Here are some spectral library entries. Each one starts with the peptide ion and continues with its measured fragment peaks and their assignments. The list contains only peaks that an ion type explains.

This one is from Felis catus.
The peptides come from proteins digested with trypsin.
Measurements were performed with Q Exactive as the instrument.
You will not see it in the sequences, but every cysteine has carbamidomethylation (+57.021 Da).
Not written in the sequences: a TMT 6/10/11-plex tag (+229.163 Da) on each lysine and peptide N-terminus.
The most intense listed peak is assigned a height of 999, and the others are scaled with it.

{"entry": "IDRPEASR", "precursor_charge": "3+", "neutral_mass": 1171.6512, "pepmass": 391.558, "ms2": [[112.087,558,"Imm-R-NH3"],[158.092,280,"y(1)-NH3"],[175.119,999,"y(1)"],[230.170,957,"whole tag"],[262.152,147,"y(2)"],[307.695,329,"b(3)++"],[333.189,578,"y(3)"],[343.254,287,"b(1)"],[358.196,576,"y(6)++"],[420.742,271,"b(5)++"],[458.283,574,"b(2)"],[462.232,280,"y(4)"],[499.771,143,"b(7)++"],[559.283,769,"y(5)"],[597.355,402,"b(3)-NH3"],[813.388,124,"y(7)-NH3"]]}
Probability: 0.99

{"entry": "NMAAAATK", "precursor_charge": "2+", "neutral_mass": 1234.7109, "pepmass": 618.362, "ms2": [[230.170,999,"whole tag"],[344.213,88,"b(1)"],[376.275,205,"y(1)"],[475.249,62,"b(2)"],[477.325,42,"y(2)"],[518.295,40,"a(3)"],[546.288,138,"b(3)"],[609.351,80,"prec-H2O++"]]}
Probability: 0.98

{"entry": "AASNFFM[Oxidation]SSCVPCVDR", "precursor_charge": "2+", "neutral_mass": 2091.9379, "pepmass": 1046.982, "ms2": [[120.081,66,"Imm-F"],[175.119,351,"y(1)"],[230.171,611,"whole tag"],[273.213,63,"a(1)"],[301.207,239,"b(1)"],[344.251,60,"a(2)"],[372.245,146,"b(2)"],[431.278,48,"a(3)"],[459.278,58,"b(3)"],[545.323,49,"a(4)"],[573.315,239,"b(4)"],[646.294,111,"y(5)"],[692.388,92,"a(5)"],[720.386,169,"b(5)"],[867.453,59,"b(6)"],[1014.481,75,"b(7)"],[1014.978,999,"prec-CH4SO++"]]}
Probability: 0.99